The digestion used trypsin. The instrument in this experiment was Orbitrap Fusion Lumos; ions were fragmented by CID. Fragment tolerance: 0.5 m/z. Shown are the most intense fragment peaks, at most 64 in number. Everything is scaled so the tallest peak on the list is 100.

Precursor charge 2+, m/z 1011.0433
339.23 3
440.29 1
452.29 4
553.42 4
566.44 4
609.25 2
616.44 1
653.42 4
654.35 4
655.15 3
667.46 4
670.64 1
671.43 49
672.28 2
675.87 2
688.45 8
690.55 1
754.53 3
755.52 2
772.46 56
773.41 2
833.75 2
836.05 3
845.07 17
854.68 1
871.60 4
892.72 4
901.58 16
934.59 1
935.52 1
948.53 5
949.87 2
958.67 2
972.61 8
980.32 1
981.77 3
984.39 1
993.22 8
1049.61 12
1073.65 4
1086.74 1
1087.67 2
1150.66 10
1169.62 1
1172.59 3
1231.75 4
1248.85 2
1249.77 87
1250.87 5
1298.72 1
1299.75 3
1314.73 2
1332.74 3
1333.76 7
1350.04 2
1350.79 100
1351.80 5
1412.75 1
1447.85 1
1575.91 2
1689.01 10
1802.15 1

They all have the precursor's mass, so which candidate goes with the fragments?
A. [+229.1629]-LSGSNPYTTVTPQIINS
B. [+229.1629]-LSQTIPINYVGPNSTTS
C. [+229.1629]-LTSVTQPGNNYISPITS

(A)
Matched ions (b and y): 16 for A, 2 for B and 0 for C.

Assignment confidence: 99%
Annotation: y6-H2O at 653.42; y6-NH3 at 654.35; y6 at 671.43; y6 isotope at 672.28; b5 at 688.45; y7-H2O at 754.53; y7 at 772.46; y7 isotope at 773.41; y8 at 871.60; b7 at 948.53; y9 at 972.61; b8 at 1049.61; y10 at 1073.65; b9 at 1150.66; b10-H2O at 1231.75; b10 at 1249.77; b10 isotope at 1250.87; b11-H2O at 1332.74; b11 at 1350.79; b11 isotope at 1351.80; b13 at 1575.91; b14 at 1689.01; b15 at 1802.15